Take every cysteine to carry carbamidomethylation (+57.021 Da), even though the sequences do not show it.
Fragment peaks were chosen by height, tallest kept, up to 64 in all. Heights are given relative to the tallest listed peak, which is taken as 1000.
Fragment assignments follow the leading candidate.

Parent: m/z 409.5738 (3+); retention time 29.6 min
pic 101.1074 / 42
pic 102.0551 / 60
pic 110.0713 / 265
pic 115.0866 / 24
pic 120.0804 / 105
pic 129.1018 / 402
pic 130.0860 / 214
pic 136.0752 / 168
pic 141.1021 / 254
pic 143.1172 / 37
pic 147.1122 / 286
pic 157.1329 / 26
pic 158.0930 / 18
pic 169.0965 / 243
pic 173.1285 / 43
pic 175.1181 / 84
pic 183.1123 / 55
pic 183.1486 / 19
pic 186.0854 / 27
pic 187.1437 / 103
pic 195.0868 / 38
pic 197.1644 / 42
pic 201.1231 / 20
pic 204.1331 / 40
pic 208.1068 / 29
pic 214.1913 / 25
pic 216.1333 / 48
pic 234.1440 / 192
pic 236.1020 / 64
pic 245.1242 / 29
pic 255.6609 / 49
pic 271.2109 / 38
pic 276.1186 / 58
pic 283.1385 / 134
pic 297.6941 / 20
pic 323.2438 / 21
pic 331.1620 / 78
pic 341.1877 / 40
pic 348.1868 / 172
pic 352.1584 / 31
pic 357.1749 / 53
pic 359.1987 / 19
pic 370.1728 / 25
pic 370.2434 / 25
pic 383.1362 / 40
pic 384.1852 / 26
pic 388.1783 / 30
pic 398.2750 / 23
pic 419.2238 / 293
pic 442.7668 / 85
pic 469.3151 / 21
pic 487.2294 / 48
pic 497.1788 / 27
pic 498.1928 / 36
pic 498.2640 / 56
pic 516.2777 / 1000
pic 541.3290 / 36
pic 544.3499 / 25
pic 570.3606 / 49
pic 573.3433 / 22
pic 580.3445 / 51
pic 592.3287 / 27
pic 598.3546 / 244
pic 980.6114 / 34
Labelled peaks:
  101.1074 a1
  102.0551 imm(E)
  129.1018 y1-18
  130.0860 y1-17
  141.1021 int(PA-28)
  147.1122 y1
  158.0930 int(AN-28)
  169.0965 int(PA)
  186.0854 int(AN)
  214.1913 a2
  216.1333 y2-18
  234.1440 y2
  283.1385 int(PAN)
  323.2438 b3-18
  331.1620 y3-17
  348.1868 y3
  357.1749 int(VEAG)
  370.1728 int(PANS)
  419.2238 y4
  498.2640 y5-18
  516.2777 y5
  541.3290 b5
  570.3606 a6
  580.3445 b6-18
  598.3546 b6
Sequences that fit: {"KLVEAGIPANSK": "almost certain, 99%"}
PTMs: none
Explained intensity: 68%
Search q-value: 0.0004
Protein match: DNA-directed RNA polymerase subunit beta (rpoB, A0AA87NM94)
Position in protein: 999-1010
Precursor neutral mass: 1225.700 Da
Residues whose order the peaks leave open: K1-A5

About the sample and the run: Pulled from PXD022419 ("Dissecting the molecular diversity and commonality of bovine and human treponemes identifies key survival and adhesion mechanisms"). The digestion used trypsin. Note that the instrument was Q Exactive.